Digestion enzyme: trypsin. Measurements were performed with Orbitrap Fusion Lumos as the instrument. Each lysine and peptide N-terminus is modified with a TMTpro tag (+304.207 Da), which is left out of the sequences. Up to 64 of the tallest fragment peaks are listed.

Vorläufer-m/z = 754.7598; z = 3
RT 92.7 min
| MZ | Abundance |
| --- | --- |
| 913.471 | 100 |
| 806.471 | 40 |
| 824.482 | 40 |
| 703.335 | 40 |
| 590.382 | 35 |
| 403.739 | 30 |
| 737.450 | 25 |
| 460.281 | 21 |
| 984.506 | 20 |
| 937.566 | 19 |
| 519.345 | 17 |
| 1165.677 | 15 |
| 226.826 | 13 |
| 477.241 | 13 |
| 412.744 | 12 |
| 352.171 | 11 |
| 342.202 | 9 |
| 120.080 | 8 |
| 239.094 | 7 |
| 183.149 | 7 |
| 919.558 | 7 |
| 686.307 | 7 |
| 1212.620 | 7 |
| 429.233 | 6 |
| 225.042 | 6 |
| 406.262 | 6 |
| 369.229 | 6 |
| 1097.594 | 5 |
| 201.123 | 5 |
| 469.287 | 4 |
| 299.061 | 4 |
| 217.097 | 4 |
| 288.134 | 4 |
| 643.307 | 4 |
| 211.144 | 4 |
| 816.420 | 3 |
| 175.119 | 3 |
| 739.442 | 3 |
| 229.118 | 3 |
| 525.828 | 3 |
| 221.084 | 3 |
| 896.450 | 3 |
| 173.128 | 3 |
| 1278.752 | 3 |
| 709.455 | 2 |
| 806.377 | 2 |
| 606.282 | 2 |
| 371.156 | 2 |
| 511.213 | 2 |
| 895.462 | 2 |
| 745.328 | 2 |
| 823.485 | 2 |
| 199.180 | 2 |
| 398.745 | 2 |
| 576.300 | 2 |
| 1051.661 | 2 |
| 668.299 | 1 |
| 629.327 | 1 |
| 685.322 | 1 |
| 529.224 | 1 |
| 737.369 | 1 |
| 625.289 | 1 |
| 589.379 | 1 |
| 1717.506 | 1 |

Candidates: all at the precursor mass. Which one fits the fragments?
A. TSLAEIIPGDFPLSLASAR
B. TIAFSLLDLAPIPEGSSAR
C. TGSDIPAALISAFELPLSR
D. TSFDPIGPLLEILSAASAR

B, peptide TIAFSLLDLAPIPEGSSAR.

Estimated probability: 99%
Assigned peaks: F immonium = 120.080 | int(SL-CO) = 173.128 | y1 = 175.119 | int(PI-CO) = 183.149 | int(SL) = 201.123 | int(PI) = 211.144 | int(LD) = 229.118 | int(LLD) = 342.202 | y7++ = 352.171 | int(PEGS) = 371.156 | b1 = 406.262 | int(SLLD) = 429.233 | y5 = 477.241 | b2 = 519.345 | int(PEGSSA) = 529.224 | b3 = 590.382 | y6 = 606.282 | y7-H2O = 685.322 | y7-NH3 = 686.307 | y7 = 703.335 | a4 = 709.455 | b4 = 737.450 | b5-H2O = 806.471 | y8 = 816.420 | b5 = 824.482 | y9-H2O = 895.462 | y9-NH3 = 896.450 | y9 = 913.471 | b6-H2O = 919.558 | b6 = 937.566 | y10 = 984.506 | y11 = 1097.594 | b8 = 1165.677 | y12 = 1212.620 | b9 = 1278.752